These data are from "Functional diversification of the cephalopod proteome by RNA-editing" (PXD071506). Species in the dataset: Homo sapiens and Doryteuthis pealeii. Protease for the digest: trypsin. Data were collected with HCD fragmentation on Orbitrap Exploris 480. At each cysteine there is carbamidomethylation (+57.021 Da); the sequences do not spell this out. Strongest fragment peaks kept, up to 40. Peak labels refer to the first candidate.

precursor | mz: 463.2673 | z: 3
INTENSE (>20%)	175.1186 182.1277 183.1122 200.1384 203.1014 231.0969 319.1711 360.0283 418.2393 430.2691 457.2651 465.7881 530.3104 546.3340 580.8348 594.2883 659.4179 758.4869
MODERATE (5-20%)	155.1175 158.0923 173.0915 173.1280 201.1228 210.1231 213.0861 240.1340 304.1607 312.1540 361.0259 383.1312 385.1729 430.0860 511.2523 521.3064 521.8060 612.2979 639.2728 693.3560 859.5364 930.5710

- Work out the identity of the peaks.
  175.1186	y1 +R
319.1711	y3 +GS
418.2393	y4 +V
546.3340	y5 +K
659.4179	y6 +L
758.4869	y7 +V
859.5364	y8 +T
430.2691	y8++
930.5710	y9 +A
465.7881	y9++
530.3104	y10++ +E
580.8348	y11++ +T
158.0923	y1-NH3
521.3064	y10-H2O++
210.1231	b2-H2O
312.1540	b3-NH3
511.2523	b5-H2O
612.2979	b6-H2O
200.1384	a2
457.2651	precursor-H2O+++
173.0915	internal AT
173.1280	internal VT-CO
183.1122	internal VT-H2O
201.1228	internal VT
203.1014	internal TE-CO
213.0861	internal TE-H2O
231.0969	internal TE
521.8060	y10-H2O++ iso1

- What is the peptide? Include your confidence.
  QVTEATVLKVGSR
Certainty: 99%

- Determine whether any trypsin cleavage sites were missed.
  missed=1; after K9.

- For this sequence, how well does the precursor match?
  Using the theoretical m/z of 463.2683, one obtains an error of -2.2 ppm.

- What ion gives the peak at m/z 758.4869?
  The identity of the m/z 758.4869 peak is y7: the last 7 residues (VLKVGSR), charge 1+.

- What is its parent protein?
  Kinesin-like protein unc-104 (B6RJZ4, Doryteuthis pealeii), residues 553 to 565.